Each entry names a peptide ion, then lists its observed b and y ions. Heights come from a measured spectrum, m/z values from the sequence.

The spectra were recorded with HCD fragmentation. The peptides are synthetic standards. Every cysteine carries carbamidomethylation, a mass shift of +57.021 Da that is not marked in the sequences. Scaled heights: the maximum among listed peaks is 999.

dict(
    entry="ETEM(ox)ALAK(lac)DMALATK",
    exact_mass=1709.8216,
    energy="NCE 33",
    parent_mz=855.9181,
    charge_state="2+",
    peakList=[(147.113,850,"y1"),(248.160,402,"y2"),(319.198,688,"y3"),(432.282,427,"y4"),(503.319,220,"y5"),(634.359,314,"y6"),(749.386,469,"y7"),(949.502,521,"y8"),(1020.539,999,"y9"),(1133.623,499,"y10")]
)

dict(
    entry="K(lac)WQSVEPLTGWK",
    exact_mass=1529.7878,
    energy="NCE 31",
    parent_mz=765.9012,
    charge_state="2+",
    peakList=[(147.113,999,"y1"),(351.203,62,"y6^2"),(387.203,778,"b2"),(390.214,218,"y3"),(491.261,188,"y4"),(515.261,507,"b3"),(571.298,365,"b9^2"),(599.809,142,"b10^2"),(602.293,84,"b4"),(604.345,85,"y5"),(701.398,699,"y6"),(830.441,332,"y7"),(927.457,61,"b7"),(929.509,416,"y8"),(1016.541,377,"y9"),(1040.541,39,"b8"),(1144.600,429,"y10"),(1198.610,73,"b10"),(1330.679,83,"y11")]
)

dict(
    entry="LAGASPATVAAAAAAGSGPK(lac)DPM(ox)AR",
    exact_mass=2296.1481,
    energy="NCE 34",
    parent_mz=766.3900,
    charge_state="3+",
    peakList=[(175.119,999,"y1"),(185.128,213,"b2"),(242.150,275,"b3"),(246.156,50,"y2"),(313.187,103,"b4"),(451.724,392,"y7^2"),(480.234,96,"y8^2"),(490.244,803,"y4"),(552.261,91,"y10^2"),(605.271,189,"y5"),(669.357,86,"b8"),(768.425,94,"b9"),(839.462,163,"b10"),(902.440,421,"y7"),(910.499,218,"b11"),(949.475,242,"y20^2"),(959.461,330,"y8"),(981.536,182,"b12"),(1046.494,157,"y9"),(1052.573,94,"b13"),(1103.515,338,"y10"),(1174.552,172,"y11"),(1245.589,84,"y12")]
)

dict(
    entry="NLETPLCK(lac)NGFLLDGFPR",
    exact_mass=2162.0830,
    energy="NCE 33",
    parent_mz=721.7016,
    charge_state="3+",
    peakList=[(175.119,999,"y1"),(228.134,500,"b2"),(272.172,219,"y2"),(357.177,210,"b3"),(458.225,84,"b4"),(476.262,442,"y4"),(591.289,327,"y5"),(704.373,452,"y6"),(817.457,325,"y7"),(1021.547,252,"y9"),(1135.589,206,"y10")]
)

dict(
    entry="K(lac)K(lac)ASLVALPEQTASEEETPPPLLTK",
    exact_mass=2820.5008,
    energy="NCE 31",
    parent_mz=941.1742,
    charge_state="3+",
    peakList=[(147.113,999,"y1"),(201.123,793,"b2^2"),(248.160,150,"y2"),(361.245,106,"y3"),(401.239,148,"b2"),(472.277,214,"b3"),(627.335,97,"y11^2"),(668.434,232,"y6"),(672.393,93,"b5"),(705.896,57,"b12^2"),(741.414,37,"b13^2"),(765.487,643,"y7"),(842.498,148,"b7"),(866.535,425,"y8"),(933.970,55,"y17^2"),(955.582,296,"b8"),(990.512,24,"y18^2"),(995.577,61,"y9"),(1124.620,89,"y10"),(1181.678,10,"b10"),(1253.662,135,"y11"),(1287.681,37,"b23^2"),(1340.694,183,"y12"),(1411.731,41,"y13"),(1866.933,40,"y17")]
)